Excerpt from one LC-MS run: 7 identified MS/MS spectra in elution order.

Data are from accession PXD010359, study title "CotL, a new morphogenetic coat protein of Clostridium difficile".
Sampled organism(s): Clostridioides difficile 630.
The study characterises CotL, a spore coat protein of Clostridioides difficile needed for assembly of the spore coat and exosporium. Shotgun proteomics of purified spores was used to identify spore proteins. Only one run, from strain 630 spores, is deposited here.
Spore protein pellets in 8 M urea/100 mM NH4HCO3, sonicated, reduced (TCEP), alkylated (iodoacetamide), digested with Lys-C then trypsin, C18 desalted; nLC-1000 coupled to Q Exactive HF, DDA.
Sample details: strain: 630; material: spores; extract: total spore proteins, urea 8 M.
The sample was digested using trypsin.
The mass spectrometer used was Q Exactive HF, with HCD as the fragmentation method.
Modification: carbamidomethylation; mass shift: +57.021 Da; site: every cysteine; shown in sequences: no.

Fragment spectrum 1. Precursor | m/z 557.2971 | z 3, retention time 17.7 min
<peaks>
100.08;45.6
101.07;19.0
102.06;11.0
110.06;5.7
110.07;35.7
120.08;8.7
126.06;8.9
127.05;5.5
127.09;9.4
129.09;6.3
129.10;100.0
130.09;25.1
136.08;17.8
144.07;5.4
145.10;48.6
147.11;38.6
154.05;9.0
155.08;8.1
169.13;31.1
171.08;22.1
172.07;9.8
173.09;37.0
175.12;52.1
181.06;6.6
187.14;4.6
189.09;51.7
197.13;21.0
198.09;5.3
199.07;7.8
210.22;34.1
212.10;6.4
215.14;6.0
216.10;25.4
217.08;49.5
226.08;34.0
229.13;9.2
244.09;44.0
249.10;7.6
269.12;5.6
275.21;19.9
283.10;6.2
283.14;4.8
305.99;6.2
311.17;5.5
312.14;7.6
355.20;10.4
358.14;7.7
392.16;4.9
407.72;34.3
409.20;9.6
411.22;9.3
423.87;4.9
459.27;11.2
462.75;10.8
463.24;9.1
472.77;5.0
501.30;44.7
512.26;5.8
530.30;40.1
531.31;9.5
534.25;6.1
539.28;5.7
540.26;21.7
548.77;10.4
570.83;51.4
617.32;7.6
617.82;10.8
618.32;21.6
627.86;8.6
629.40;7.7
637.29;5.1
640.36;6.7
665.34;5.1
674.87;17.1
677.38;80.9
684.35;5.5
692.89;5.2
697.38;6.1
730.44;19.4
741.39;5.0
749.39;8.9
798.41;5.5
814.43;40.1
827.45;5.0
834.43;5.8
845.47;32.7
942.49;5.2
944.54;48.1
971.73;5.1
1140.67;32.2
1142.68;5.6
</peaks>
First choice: ATNENPVVDTKPEKK
Certainty: 99%
Next best: -
Chemical formula: C71H120N20O26; Observed mass: 1668.869 Da; Order not shown by the fragments: A1-T2, N3-E4, P6-V7, P12-E13
Labelled peaks: imm E (102.06), y1-H2O+ (129.10), y1-NH3+ (130.09), a2+ (145.10), y1+ (147.11), b2-H2O+ (155.08), b2+ (173.09), b3-H2O+ (269.12), y2+ (275.21), int(KPE) (355.20), int(NEN) (358.14), int(PVVD) (411.22), y8++ (472.77), y4+ (501.30), y10++ (570.83), y11++ (627.86), y5+ (629.40), int(PVVDTK) (640.36), y6+ (730.44), y13++ (749.39), y7+ (845.47), y8+ (944.54), y10+ (1140.67)

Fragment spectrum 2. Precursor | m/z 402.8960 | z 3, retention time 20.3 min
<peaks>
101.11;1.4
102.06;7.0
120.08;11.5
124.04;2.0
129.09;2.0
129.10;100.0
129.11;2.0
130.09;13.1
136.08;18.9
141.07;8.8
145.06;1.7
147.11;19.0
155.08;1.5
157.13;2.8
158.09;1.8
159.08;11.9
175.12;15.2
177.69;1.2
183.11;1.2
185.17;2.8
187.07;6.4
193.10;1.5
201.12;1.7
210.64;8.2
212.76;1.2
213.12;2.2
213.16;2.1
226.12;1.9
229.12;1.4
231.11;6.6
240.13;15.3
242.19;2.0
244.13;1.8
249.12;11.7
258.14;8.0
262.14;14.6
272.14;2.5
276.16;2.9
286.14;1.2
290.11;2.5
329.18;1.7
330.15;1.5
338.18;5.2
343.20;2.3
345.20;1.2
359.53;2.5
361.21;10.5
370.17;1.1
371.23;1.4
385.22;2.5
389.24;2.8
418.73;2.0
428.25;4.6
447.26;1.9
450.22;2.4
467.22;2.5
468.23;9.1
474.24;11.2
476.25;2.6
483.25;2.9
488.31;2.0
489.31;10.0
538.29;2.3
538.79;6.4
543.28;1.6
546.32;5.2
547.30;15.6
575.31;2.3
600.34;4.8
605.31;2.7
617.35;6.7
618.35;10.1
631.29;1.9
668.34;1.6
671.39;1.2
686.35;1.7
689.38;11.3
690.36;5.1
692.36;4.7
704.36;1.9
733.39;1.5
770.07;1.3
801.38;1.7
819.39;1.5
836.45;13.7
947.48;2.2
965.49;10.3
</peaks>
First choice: IKEFAEKVDK
Certainty: 99%
Next best: -
Chemical formula: C55H91N13O17; Observed mass: 1205.666 Da; Order not shown by the fragments: none
Labelled peaks: imm K (101.11), imm E (102.06), imm F (120.08), y1-H2O+ (129.10), y1-NH3+ (130.09), y1+ (147.11), b2+ (242.19), y2-H2O+ (244.13), y2+ (262.14), int(AEK) (329.18), y3-H2O+ (343.20), y6++ (345.20), y3+ (361.21), b3+ (371.23), y7++ (418.73), int(AEKV) (428.25), y8-H2O++ (474.24), int(KEFA) (476.25), y8++ (483.25), y4+ (489.31), y9-H2O++ (538.29), y9-NH3++ (538.79), y9++ (547.30), y5-H2O+ (600.34), y5+ (618.35), y6+ (689.38), y7+ (836.45), y8-H2O+ (947.48), y8+ (965.49)

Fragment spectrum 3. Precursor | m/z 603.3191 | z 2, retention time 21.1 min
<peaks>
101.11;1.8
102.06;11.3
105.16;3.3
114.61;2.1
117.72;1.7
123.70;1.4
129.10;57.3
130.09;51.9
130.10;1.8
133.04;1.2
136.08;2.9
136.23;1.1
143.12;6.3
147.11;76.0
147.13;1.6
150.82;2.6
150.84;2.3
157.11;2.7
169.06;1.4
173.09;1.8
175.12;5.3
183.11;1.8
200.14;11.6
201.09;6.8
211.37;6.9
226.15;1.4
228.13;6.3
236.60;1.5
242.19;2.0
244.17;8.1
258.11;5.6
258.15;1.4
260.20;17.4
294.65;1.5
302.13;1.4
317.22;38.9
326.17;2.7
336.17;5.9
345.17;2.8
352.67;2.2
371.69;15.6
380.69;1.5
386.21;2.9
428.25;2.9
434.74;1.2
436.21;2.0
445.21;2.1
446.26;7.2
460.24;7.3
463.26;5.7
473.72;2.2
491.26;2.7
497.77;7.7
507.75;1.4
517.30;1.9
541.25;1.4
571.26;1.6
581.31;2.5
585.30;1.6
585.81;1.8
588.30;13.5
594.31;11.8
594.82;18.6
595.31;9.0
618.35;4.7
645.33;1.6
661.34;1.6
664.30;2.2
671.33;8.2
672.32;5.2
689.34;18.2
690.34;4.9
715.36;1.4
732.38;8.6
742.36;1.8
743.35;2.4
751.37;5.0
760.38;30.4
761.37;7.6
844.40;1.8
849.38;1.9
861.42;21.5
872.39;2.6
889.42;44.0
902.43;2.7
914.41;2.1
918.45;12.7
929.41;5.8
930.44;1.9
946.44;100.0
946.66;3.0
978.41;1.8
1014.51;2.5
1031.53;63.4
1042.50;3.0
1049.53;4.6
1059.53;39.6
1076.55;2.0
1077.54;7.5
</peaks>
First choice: RTQMATAEGLK
Certainty: 99%
Next best: -
Chemical formula: C49H88N16O17S; Observed mass: 1204.624 Da; Order not shown by the fragments: T2-Q3, M4-A5
Labelled peaks: imm K (101.11), imm E (102.06), y1-H2O+ (129.10), y1-NH3+ (130.09), y1-H2O+ isotope (130.10), y1+ (147.11), int(AT) (173.09), int(AE) (201.09), y2-H2O+ (242.19), int(AEG) (258.11), y2+ (260.20), b5++ (294.65), int(TAE) (302.13), y3+ (317.22), b6-H2O++ (336.17), b6++ (345.17), b7-H2O++ (371.69), b7++ (380.69), b3+ (386.21), y4-H2O+ (428.25), b8-H2O++ (436.21), b8++ (445.21), y4+ (446.26), b9++ (473.72), y5+ (517.30), b5+ (588.30), precursor-H2O++ (594.31), y6+ (618.35), a6+ (661.34), b6-H2O+ (671.33), b6-NH3+ (672.32), b6+ (689.34), a7+ (732.38), b7-H2O+ (742.36), b7-NH3+ (743.35), b7+ (760.38), a8+ (861.42), b8-NH3+ (872.39), b8+ (889.42), a9+ (918.45), b9-NH3+ (929.41), b9+ (946.44), y10-H2O+ (1031.53), b10-NH3+ (1042.50), y10+ (1049.53), b10+ (1059.53)

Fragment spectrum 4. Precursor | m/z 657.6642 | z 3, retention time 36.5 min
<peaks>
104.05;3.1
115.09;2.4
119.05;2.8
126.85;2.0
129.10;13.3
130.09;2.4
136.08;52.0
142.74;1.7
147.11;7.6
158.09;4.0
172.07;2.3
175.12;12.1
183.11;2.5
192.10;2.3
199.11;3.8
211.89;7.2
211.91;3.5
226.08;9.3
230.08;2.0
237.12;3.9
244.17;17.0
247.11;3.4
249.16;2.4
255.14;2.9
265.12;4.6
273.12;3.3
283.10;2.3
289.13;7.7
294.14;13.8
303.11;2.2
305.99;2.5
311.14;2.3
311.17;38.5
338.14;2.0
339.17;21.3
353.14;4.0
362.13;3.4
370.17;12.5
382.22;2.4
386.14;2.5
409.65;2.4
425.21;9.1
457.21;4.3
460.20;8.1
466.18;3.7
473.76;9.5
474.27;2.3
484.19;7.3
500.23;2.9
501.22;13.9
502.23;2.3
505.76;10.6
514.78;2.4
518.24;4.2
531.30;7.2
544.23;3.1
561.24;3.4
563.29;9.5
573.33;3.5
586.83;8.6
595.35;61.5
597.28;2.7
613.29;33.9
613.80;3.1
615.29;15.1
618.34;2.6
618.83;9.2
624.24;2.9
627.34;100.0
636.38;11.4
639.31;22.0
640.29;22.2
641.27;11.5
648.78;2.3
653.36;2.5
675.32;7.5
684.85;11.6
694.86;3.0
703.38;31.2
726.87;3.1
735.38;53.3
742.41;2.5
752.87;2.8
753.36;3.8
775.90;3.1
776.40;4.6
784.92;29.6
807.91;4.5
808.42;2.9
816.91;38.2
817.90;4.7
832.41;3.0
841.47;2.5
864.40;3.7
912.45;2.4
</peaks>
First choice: (-17.03)-QNIYTDPQRPM(+15.99)RVEPK
Certainty: 99%
Next best: -
Chemical formula: C85H135N25O27S; Observed mass: 1969.971 Da; Order not shown by the fragments: Q1-N2, P7-Q8, R9-E14
Labelled peaks: imm M (104.05), y1-H2O+ (129.10), y1-NH3+ (130.09), imm Y (136.08), y1+ (147.11), b2+ (226.08), int(YT-CO) (237.12), y2+ (244.17), int(YT-H2O) (247.11), int(YT) (265.12), a3+ (311.17), b3+ (339.17), int(PQR) (382.22), b4+ (502.23), y8++ (514.78), y10-CH4SO++ (595.35), y10-H2O++ (618.34), y10-NH3++ (618.83), y10++ (627.34), y11++ (684.85), y12-CH4SO++ (703.38), y12-NH3++ (726.87), y12++ (735.38), y13-CH4SO++ (784.92), y13-H2O++ (807.91), y13++ (816.91), b14++ (864.40)

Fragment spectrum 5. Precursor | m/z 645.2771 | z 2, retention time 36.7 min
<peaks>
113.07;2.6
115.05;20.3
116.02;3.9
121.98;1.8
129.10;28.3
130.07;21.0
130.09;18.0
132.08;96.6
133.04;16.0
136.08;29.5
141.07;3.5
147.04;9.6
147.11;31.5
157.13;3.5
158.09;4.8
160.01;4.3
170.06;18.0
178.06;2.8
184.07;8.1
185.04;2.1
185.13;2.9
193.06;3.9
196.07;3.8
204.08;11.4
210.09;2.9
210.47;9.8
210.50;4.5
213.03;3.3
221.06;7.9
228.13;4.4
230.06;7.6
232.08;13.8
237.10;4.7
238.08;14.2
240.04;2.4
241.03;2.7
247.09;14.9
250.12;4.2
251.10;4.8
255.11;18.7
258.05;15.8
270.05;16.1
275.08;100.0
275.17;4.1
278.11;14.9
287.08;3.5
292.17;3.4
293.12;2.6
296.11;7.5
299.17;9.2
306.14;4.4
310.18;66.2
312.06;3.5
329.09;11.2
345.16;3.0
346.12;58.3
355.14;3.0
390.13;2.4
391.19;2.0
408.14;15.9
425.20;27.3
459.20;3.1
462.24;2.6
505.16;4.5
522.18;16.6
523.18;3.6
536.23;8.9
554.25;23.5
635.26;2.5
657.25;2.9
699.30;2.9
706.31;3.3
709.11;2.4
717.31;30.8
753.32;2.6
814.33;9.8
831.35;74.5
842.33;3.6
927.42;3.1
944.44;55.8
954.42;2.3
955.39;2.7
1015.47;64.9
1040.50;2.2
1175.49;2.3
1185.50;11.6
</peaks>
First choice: NCAINYEDYK
Certainty: 99%
Next best: -
Chemical formula: C55H80N14O20S; Observed mass: 1288.540 Da; Order not shown by the fragments: N1-C2
Labelled peaks: y1-H2O+ (129.10), y1-NH3+ (130.09), imm C(cam) (133.04), imm Y (136.08), y1+ (147.11), int(AI-CO) (157.13), int(AI) (185.13), int(CA-CO) (204.08), int(IN) (228.13), int(CA) (232.08), a2+ (247.09), int(NY-CO) (250.12), b2-NH3+ (258.05), b2+ (275.08), int(NY) (278.11), y2-H2O+ (292.17), int(AIN) (299.17), y2+ (310.18), b3-NH3+ (329.09), b3+ (346.12), int(YED-H2O) (390.13), int(YED) (408.14), y3+ (425.20), int(NYED) (522.18), y4-H2O+ (536.23), y4+ (554.25), y5-H2O+ (699.30), y5+ (717.31), y6-NH3+ (814.33), y6+ (831.35), y7-NH3+ (927.42), y7+ (944.44), y8+ (1015.47)

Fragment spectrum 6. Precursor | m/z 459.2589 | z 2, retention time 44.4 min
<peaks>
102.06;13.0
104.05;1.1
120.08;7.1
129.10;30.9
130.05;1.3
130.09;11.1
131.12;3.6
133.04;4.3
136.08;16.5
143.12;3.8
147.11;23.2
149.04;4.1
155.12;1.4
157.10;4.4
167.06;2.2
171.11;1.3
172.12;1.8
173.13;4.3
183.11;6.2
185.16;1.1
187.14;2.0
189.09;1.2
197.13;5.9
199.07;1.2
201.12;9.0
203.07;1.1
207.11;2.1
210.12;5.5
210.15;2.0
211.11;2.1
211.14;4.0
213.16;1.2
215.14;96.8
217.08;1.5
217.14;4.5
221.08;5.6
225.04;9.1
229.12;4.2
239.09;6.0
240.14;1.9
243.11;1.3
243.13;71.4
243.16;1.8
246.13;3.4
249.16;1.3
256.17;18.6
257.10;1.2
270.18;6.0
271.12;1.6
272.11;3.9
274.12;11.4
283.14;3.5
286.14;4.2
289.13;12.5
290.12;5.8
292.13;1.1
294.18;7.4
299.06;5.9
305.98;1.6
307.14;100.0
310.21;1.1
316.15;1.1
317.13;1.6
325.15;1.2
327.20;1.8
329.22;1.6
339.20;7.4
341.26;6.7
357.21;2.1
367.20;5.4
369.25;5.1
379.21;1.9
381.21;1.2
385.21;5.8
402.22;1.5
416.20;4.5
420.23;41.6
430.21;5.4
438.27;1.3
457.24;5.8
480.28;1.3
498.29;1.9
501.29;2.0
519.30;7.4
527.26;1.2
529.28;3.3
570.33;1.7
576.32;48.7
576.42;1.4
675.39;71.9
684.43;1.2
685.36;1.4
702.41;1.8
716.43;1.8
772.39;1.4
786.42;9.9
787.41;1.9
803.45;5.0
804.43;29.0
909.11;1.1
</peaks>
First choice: IEVGVICK
Certainty: 99%
Next best: -
Chemical formula: C40H72N10O12S; Observed mass: 916.503 Da; Order not shown by the fragments: none
Labelled peaks: imm E (102.06), y1-H2O+ (129.10), y1-NH3+ (130.09), imm C(cam) (133.04), y1+ (147.11), int(VG) (157.10), int(VI-CO) (185.16), int(EV-CO) (201.12), int(EV-H2O) (211.11), int(VI) (213.16), a2+ (215.14), int(EV) (229.12), b2+ (243.13), int(IC-CO) (246.13), int(VGV) (256.17), int(GVI) (270.18), int(IC) (274.12), int(EVG) (286.14), y2-H2O+ (289.13), y2-NH3+ (290.12), y2+ (307.14), int(VGVI) (369.25), b4-H2O+ (381.21), int(EVGV) (385.21), y3-H2O+ (402.22), y3+ (420.23), int(GVIC) (430.21), b5-H2O+ (480.28), b5+ (498.29), y4-H2O+ (501.29), y4+ (519.30), y5+ (576.32), y6+ (675.39), y7-H2O+ (786.42), y7+ (804.43)

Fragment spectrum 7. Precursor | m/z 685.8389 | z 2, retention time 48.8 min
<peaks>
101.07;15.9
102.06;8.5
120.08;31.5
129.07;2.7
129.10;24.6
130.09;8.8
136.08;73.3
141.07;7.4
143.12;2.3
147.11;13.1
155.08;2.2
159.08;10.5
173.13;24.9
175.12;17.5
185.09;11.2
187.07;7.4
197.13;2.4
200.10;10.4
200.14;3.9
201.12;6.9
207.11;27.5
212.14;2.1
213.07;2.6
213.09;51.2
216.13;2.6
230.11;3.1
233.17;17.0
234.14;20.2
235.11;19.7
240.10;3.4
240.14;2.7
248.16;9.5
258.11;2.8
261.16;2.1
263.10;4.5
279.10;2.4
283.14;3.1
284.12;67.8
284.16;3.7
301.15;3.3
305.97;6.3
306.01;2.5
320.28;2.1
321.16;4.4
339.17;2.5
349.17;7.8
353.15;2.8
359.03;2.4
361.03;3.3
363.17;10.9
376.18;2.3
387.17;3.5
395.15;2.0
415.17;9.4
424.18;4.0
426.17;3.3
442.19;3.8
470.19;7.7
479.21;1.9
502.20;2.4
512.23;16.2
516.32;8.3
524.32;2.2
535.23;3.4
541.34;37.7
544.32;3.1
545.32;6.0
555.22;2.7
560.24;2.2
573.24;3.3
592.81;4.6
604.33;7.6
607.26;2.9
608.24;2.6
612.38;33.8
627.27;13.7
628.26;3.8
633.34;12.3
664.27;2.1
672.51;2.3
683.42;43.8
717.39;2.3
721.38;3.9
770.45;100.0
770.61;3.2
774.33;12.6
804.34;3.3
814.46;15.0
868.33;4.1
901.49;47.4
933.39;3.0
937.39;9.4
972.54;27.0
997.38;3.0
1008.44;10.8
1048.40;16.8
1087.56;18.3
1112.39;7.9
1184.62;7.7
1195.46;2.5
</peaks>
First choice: GEPDAMSAAPVAVR
Certainty: 99%
Next best: -
Chemical formula: C57H95N17O20S; Observed mass: 1369.663 Da; Order not shown by the fragments: G1-E2, P10-V13
Labelled peaks: imm E (102.06), a2+ (159.08), y1+ (175.12), b2+ (187.07), int(SAA) (230.11), int(AAP) (240.14), b3+ (284.12), int(PDAM) (415.17), a5+ (442.19), b5+ (470.19), int(PDAMS) (502.20), y5-NH3+ (524.32), y5+ (541.34), int(PDAMSA) (573.24), y12++ (592.81), y6+ (612.38), y7+ (683.42), y8+ (770.45), y9+ (901.49), y10+ (972.54), b11-H2O+ (1008.44), y11+ (1087.56), y12+ (1184.62)
Probably co-isolated: YAQAYFDYDSK, 2+, precursor 685.80. Ions: y1+ (147.11), y2+ (234.14), b2+ (235.11), y3+ (349.17), b3+ (363.17), y4+ (512.23), y5+ (627.27), y6+ (774.33), y7+ (937.39)